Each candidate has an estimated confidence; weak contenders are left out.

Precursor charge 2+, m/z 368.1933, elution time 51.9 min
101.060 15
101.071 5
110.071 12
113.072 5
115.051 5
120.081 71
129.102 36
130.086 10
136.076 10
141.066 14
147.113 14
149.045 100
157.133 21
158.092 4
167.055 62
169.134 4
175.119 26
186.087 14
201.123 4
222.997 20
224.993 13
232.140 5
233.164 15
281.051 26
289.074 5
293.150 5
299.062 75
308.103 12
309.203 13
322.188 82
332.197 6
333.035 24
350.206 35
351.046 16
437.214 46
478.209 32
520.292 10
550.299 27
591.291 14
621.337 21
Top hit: GGALDFR (prob. 0.99)
Modifications: none
Elemental formula: C32H50N10O10
Calculated monoisotopic mass: 734.3711 Da
Mass error: +1.2 ppm
Share of listed intensity explained: 32%
Bonds covered: 5 of 6
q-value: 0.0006
Precursor neutral mass: 734.372 Da
Peak assignments:
175.119  y1
322.188  y2
437.214  y3
550.299  y4
621.337  y5
115.051  b2
186.087  b3
158.092  a3
120.081  immonium F

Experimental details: Enzymatic digestion was performed using trypsin. Recorded with HCD fragmentation (instrument: Q Exactive HF).